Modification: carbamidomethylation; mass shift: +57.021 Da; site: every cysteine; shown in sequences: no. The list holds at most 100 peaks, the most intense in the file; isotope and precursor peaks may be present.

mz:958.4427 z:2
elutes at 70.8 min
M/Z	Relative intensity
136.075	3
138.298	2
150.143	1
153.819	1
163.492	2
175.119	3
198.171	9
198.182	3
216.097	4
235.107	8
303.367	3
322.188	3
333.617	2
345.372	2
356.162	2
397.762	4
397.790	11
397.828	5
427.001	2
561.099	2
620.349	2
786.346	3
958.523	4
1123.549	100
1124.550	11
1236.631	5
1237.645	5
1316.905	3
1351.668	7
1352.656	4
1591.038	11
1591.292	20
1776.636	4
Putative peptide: DFNTSDIPNEYGQIFR, probability 0.90
Modifications: none
Chemical formula: C85H122N22O29
Calculated mass: 1914.8748 Da
Precursor error: -2.1 ppm
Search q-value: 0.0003
Measured neutral mass: 1914.871 Da
Stretches of unproven order: D1-S5, P8-Y11, G12-I14
Fragment annotation:
mz,ion
175.119,y1
322.188,y2
620.349,y5
1123.549,y9
1236.631,y10
1351.668,y11
235.107,a2
216.097,internal-NT
136.075,immonium Y
1124.550,y9 iso1

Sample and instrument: Material from Schistosoma mansoni was analysed. Conditions of this sample: material: esophageal fragment of adult worm; time: adult, 45 days after mouse infection. The protease used was trypsin. The mass spectrometer used for acquisition was Q Exactive HF.